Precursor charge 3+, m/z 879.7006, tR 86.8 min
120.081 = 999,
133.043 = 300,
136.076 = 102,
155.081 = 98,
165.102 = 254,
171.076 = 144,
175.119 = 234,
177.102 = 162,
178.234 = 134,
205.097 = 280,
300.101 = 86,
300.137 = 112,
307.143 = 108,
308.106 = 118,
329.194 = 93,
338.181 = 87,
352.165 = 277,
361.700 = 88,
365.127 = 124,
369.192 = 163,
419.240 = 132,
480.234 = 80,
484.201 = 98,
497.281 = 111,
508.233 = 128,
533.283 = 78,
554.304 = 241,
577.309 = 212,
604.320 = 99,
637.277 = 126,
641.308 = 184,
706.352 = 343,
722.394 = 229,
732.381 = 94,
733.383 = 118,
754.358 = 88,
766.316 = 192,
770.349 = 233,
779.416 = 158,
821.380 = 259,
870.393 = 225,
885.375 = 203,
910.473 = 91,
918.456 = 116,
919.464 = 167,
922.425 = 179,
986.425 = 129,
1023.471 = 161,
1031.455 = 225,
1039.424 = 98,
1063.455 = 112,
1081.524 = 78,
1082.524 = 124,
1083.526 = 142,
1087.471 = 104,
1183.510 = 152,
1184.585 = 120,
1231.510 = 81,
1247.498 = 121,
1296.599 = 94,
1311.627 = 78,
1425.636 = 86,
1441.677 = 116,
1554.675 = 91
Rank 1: FGFC[+57.0215]PMAAHEEIC[+57.0215]TTN[+0.9840]EGVM[+15.9949]YR
Chance of being right: 99%
Formula: C112H165N29O37S4 | Calculated monoisotopic mass: 2636.0804 Da | Mass error: -0.2 ppm | Backbone bonds with an ion: 11 of 21 | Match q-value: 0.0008 | Source protein: Fibronectin (FN1, P02751) | Order not fixed by the main ion series: F1-G2, P5-I12, G18-M20
Ions assigned: y1 +R 175.119, y2 +Y 338.181, y5 +GVM[+15.9949] 641.308, y6 +E 770.349, y7 +N[+0.9840] 885.375, y8 +T 986.425, y9 +T 1087.471, y10 +C[+57.0215] 1247.498, y18²⁺ 1063.455, b2 +FG 205.097, b3 +F 352.165, y5-CH4SO 577.309, y6-CH4SO 706.352, y7-CH4SO 821.380, y8-CH4SO 922.425, y9-CH4SO 1023.471, y10-CH4SO 1183.510, y12-CH4SO 1425.636, y13-CH4SO 1554.675, y18-CH4SO²⁺ 1031.455, a2 177.102, int(PMA) 300.137, int(GFC[+57.0215]) 365.127, int(PMAAH) 508.233, int(PMAAHE) 637.277, imm F 120.081, imm C(cam) 133.043, imm Y 136.076

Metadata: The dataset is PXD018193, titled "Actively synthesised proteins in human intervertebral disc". The sample originates from Homo sapiens. Disc explants cultured 7 days in hypoxia with Arg6/Lys4 SILAC medium; pulverised, GuHCl extraction, ethanol precipitation, TCEP/iodoacetamide, Trypsin/LysC digestion; nanoLC C18 50 cm, Orbitrap Fusion Lumos positive DDA HCD. The sample: material: annulus fibrosus; treatment: ex vivo explant culture with heavy arginine and lysine in hypoxia (1% oxygen); time: 7 days; medium: arginine- and lysine-free alpha-MEM with 10% dialysed FBS, Arg6 and Lys4. The enzyme used for digestion was trypsin. Recorded with HCD fragmentation (instrument: Orbitrap Fusion Lumos).